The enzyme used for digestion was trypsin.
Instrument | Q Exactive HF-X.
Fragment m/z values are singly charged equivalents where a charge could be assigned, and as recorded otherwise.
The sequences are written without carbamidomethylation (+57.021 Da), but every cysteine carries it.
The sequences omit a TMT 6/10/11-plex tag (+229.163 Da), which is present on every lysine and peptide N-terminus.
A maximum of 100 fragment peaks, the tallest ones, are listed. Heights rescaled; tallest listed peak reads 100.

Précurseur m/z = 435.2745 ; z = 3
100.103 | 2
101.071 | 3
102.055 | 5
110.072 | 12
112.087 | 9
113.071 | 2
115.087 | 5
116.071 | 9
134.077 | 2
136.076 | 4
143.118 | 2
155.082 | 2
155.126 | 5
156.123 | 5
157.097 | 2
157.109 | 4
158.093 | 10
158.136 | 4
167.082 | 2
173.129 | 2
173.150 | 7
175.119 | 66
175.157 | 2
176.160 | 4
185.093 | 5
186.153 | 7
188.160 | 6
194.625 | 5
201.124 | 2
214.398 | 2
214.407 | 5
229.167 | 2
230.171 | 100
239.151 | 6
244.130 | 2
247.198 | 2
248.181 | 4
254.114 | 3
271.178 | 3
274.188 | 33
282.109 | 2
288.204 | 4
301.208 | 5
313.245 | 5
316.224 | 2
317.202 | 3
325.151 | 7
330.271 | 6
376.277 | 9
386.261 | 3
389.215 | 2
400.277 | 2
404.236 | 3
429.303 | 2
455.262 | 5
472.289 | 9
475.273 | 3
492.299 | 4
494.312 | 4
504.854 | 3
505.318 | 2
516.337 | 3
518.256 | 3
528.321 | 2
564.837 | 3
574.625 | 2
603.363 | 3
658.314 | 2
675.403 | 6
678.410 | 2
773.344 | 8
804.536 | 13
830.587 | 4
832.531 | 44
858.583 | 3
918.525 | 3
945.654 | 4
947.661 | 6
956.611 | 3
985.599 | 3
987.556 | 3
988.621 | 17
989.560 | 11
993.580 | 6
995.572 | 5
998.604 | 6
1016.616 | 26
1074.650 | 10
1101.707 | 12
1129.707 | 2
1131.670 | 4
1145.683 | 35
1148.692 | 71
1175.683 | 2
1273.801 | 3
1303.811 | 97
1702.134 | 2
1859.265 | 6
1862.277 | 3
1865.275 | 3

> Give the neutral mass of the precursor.
1302.802 Da. Working: subtract the proton mass 1.00728 from the m/z, then multiply by 3.

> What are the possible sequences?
{"SSAKPSIR": "very high"}

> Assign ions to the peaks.
230.171 (tag ion); 1303.811 (precursor); 175.119 (y1); 832.531 (b4); 1016.616 (b6); 988.621 (a6); 804.536 (a4); 1101.707 (a7); 158.093 (y1-NH3); 472.289 (y4); 112.087 (imm. R-NH3); 998.604 (b6-H2O); 455.262 (y4-NH3); 494.312 (y7++); 288.204 (y2); 157.109 (y1-H2O); 317.202 (b1); 404.236 (b2); 475.273 (b3); 516.337 (internal SAK); 271.178 (y2-NH3); 1129.707 (b7)

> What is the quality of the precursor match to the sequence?
Against the calculated m/z of 435.2748, the error is -0.7 ppm.

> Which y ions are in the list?
y1, y2, y4 and y7.